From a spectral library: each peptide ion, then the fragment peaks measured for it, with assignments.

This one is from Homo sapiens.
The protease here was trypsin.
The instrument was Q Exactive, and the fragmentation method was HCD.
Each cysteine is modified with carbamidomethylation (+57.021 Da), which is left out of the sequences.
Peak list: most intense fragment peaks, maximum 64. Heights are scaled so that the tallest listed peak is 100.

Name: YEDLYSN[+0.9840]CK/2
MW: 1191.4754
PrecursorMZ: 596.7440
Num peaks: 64
84.045 6 imm E-H2O
84.081 12 imm K-NH3
86.097 26 imm L/I
91.054 6
101.071 4
102.055 6 imm E
105.066 5
110.071 8
119.049 4
127.086 13
129.102 14 y(1)-H2O
130.086 5 y(1)-NH3
133.043 5 imm C(cam)
136.075 100 imm Y
147.044 3
147.112 12 y(1)
155.081 4
159.091 4
159.112 9
169.133 5
173.091 5
173.128 5
175.118 8
179.048 3
185.164 8
187.107 7
187.143 15
197.128 3
199.071 3
201.123 11 internal DL-CO
202.086 6
213.159 4
215.138 10
216.097 6
217.136 5
229.118 3 internal DL
232.111 3
245.076 4 internal ED
265.117 30 a(2)
273.118 4
276.167 7
293.112 13 b(2)
307.143 32 y(2)
318.129 4
408.139 15 b(3)
422.169 7 y(3)
491.189 4 y(4)-H2O
509.202 11 y(4)
588.334 4
671.277 3
672.267 9 y(5)
748.414 9
764.349 7
766.348 6
785.348 3 y(6)
790.391 6
791.388 11
895.387 13
900.378 8 y(7)
936.514 7
976.456 5
994.450 4
1008.470 4
1081.466 4
Est. probability: 99%